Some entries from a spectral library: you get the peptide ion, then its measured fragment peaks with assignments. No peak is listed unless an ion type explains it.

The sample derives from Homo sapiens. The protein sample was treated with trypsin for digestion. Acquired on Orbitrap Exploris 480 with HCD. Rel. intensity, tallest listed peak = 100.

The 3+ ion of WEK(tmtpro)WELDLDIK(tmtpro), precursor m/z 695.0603
(159.091 100) immonium W
(288.133 9) a_2
(305.214 36) cleaved tag
(316.129 21) b_2
(451.319 85) y_1
(459.248 8) b_4-NH3^2+
(532.278 9) b_5^2+
(562.351 23) internal-EK(tmtpro)
(564.404 34) y_2
(580.307 27) b_6-NH3^2+
(679.428 43) y_3
(730.416 7) b_3-H2O
(748.430 38) b_3
(792.514 14) y_4
(877.471 9) internal-EK(tmtpro)WE
(907.541 23) y_5
(1020.622 19) y_6
(1149.670 8) y_7
How sure: 0.99

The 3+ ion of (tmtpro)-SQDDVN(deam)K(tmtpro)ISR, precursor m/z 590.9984
(112.087 19) immonium R-NH3
(158.092 24) y_1-NH3
(175.118 100) y_1
(262.150 20) y_2
(305.214 75) cleaved tag
(392.246 20) b_1
(404.271 79) y_4^2+
(511.318 100) y_6^2+
(568.831 46) y_7^2+
(635.331 47) b_3
(647.401 16) internal-VN(deam)K(tmtpro)
(698.879 34) b_7^2+
(750.357 97) b_4
(807.530 23) y_4
(964.452 54) b_6
How sure: 0.99

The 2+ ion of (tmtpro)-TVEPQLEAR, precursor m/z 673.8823
(112.087 8) immonium R-NH3
(158.092 10) y_1-NH3
(175.118 56) y_1
(229.129 9) y_2-NH3
(246.155 73) y_2
(305.214 31) cleaved tag
(339.201 10) internal-PQL
(406.261 20) b_1
(468.244 10) internal-EPQL
(505.330 22) b_2
(539.281 7) internal-PQLEA
(606.377 7) a_3
(634.371 87) b_3
(696.363 13) y_6-NH3
(713.392 100) y_6
(842.433 10) y_7
(859.482 26) b_5
(941.501 19) y_8
(1101.611 14) b_7
How sure: 0.99